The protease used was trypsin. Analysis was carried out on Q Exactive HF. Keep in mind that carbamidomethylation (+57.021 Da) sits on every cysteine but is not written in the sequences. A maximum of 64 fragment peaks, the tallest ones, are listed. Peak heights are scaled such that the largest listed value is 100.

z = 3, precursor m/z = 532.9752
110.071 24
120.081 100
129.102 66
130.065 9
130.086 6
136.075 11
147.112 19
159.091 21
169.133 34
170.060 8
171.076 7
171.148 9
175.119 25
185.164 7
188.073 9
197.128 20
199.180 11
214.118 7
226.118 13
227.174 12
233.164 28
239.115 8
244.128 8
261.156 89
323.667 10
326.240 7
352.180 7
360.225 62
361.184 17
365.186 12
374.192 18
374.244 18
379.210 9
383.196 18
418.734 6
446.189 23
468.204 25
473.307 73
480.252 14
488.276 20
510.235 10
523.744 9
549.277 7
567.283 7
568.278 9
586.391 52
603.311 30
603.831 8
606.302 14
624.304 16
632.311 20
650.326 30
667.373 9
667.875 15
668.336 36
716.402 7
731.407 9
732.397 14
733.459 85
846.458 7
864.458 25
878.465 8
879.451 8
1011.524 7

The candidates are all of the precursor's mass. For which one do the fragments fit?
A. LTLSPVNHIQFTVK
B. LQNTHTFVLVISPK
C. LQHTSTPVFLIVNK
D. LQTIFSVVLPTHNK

The peptide is LQHTSTPVFLIVNK (C). Count the b and y ions that match: 2 for A, 1 for B, 13 for C and 2 for D.

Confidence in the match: high
Annotation:
imm H 110.071
imm F 120.081
y1-H2O+ 129.102
y1-NH3+ 130.086
y1+ 147.112
int. PV-CO 169.133
int. PV 197.128
int. LI-CO 199.180
int. VN 214.118
int. LI 227.174
int. HT 239.115
y2-NH3+ 244.128
y2+ 261.156
y3+ 360.225
b7-H2O++ 374.192
int. FLI 374.244
b3+ 379.210
b7++ 383.196
y4+ 473.307
b4+ 480.252
b5-H2O+ 549.277
b5+ 567.283
y5+ 586.391
b6-H2O+ 650.326
b6+ 668.336
y6+ 733.459
b8-H2O+ 846.458
b8+ 864.458
b9+ 1011.524